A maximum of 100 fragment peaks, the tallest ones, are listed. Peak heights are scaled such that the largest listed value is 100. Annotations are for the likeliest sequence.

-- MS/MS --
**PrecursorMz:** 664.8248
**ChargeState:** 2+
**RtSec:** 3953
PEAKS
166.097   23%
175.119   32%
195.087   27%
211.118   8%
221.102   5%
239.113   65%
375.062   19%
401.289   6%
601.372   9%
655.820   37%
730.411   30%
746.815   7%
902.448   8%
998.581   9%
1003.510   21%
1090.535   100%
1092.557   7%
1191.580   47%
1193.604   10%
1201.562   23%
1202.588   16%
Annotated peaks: 175.119 y1, 401.289 y3, 601.372 y5, 730.411 y6, 902.448 y8, 1003.510 y9, 1090.535 y10, 1191.580 y11, 239.113 b2, 221.102 b2-H2O, 211.118 a2, 655.820 precursor-H2O++
Putative IDs: {"HTSTGDEAELLR": "99%"}
Mass error: -1.3 ppm; Bonds covered: 8 of 11

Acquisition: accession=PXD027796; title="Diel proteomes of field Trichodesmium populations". Sample conditions: organism: Trichodesmium; material: colonies of mixed morphology; setting: open ocean surface, subtropical Atlantic; extract: SDS protein extract, tryptic digest. Proteins were subjected to digestion with trypsin. The data come from Q Exactive HF.